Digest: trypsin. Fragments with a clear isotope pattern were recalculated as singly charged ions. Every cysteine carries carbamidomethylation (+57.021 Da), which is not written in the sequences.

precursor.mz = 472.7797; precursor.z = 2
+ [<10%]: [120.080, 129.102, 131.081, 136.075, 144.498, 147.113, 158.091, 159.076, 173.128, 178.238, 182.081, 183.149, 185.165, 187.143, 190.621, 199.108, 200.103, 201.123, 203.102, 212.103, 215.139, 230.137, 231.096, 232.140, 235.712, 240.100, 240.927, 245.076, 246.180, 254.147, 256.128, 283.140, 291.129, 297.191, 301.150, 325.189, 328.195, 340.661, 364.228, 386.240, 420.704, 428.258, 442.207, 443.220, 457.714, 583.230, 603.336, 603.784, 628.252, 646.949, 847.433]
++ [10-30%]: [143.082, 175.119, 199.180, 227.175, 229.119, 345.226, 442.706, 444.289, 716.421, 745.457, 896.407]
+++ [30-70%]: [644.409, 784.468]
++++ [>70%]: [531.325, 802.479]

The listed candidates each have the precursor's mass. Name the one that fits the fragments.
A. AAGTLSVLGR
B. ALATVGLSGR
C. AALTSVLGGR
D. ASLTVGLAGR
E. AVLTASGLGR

Option A: AAGTLSVLGR. Matched b and y fragment ions: 11 for A, 2 for B, 4 for C, 3 for D and 3 for E.

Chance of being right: 0.99
Annotation: internal GT-CO at 131.08 | b(2) at 143.08 | y(1)-NH3 at 158.09 | internal GT at 159.08 | internal LS-CO at 173.13 | y(1) at 175.12 | internal TL-CO at 187.14 | b(3) at 200.10 | internal LS at 201.12 | internal TL at 215.14 | y(2) at 232.14 | b(4)-H2O at 283.14 | b(4) at 301.15 | y(3)-NH3 at 328.20 | y(3) at 345.23 | y(7)-H2O^2 at 364.23 | y(9)-H2O^2 at 428.26 | y(4) at 444.29 | y(5) at 531.33 | y(6) at 644.41 | y(7) at 745.46 | y(8)-H2O at 784.47 | y(8) at 802.48